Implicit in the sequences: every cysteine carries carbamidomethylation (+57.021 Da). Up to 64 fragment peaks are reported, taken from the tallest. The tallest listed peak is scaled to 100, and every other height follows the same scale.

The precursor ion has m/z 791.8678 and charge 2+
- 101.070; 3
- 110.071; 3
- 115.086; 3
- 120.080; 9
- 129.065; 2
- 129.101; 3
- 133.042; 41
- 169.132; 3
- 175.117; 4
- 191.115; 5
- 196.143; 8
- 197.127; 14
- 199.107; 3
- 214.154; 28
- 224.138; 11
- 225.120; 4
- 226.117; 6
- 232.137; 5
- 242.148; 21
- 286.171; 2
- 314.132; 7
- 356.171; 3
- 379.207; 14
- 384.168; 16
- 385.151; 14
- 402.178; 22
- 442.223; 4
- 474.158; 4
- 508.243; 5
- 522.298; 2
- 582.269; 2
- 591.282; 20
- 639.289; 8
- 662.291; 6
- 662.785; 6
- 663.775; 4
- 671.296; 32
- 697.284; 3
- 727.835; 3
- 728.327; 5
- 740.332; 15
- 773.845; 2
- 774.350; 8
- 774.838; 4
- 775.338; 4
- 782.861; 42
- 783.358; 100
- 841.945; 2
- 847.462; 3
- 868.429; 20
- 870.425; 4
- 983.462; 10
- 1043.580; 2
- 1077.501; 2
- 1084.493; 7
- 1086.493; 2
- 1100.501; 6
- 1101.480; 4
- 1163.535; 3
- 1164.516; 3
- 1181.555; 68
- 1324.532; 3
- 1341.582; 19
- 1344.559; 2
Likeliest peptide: QLCPTDKTMEFGR 0.99
Modifications: only the fixed ones
Chemical formula: C66H107N19O22S2
Monoisotopic mass: 1581.7279 Da
Mass error: -4.4 ppm
Backbone bonds with an ion: 12 of 12
From protein: Unconventional myosin-Ig (MYO1G, B0I1T2)
Species: Homo sapiens
Order taken from the database: none
Peak assignments:
783.358 → p-NH3(2+)
1181.555 → y(10)
782.861 → p-H2O(2+)
133.042 → immonium C(cam)
671.296 → y(11)(2+)
214.154 → a(2)
402.178 → b(3)
242.148 → b(2)
868.429 → y(7)
591.282 → y(10)(2+)
1341.582 → y(11)
384.168 → b(3)-H2O
740.332 → y(6)
379.207 → y(3)
385.151 → b(3)-NH3
224.138 → b(2)-H2O
983.462 → y(8)
120.080 → immonium F
639.289 → y(5)
1084.493 → y(9)
314.132 → int PTD
662.785 → y(11)-NH3(2+)
662.291 → y(11)-H2O(2+)
508.243 → y(4)
232.137 → y(2)
225.120 → b(2)-NH3
175.117 → y(1)
1164.516 → y(10)-NH3
101.070 → a(1)
1163.535 → y(10)-H2O
199.107 → int PT
727.835 → y(12)(2+)
582.269 → b(5)-H2O

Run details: The material is from Homo sapiens. The sample: extract: whole proteome; method: triplex SILAC (light/medium/heavy), basic reversed-phase fractionation, Q Exactive; silac mix: light lenalidomide 1 uM, medium lenalidomide 10 uM, heavy DMSO; fraction: 22. The sample was digested using trypsin. Precursors were fragmented using HCD.